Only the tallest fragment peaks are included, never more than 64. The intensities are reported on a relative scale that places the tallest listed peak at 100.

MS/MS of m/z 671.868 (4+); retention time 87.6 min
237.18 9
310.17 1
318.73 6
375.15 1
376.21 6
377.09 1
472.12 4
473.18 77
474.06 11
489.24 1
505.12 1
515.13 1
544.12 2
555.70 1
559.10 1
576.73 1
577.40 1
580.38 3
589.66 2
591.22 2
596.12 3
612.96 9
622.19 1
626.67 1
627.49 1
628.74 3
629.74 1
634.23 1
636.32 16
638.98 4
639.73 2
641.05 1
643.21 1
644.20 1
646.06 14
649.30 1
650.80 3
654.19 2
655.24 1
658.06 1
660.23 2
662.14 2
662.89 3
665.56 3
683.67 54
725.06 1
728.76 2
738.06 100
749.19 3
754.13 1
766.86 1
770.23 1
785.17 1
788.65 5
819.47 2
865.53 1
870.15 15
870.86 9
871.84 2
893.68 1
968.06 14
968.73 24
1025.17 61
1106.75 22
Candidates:
1. [TMT6plex]-LVC[Carbamidomethyl]EDVNVDRFYPVLYPK[TMT6plex]	90%
Mods: a TMT 6/10/11-plex tag on the N-terminus, carbamidomethylation on C3 and a TMT 6/10/11-plex tag on K18
Molecular formula: C119[13C]8H196N26[15N]2O33S
Explained intensity: 47%
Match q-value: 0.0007
Neutral mass: 2683.443 Da
Order not shown by the fragments: L1-V14
Peak annotations: {"y2(2+)": 237.18, "y3(2+)": 318.73, "y1": 376.21, "y1+i": 377.09, "y2": 473.18, "y2+i": 474.06, "y3": 636.32, "y4": 749.19, "b12(2+) or y12(2+)": 870.15, "b14(2+) or y14-H2O(2+)": 968.73, "b15(2+)": 1025.17, "b16(2+)": 1106.75}

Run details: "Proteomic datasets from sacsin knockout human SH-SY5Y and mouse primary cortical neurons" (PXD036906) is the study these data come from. The specimen is from Mus musculus. Proteins were digested with trypsin. Tandem mass spectra were obtained by CID. Expect fragment mass errors of up to 0.5 m/z.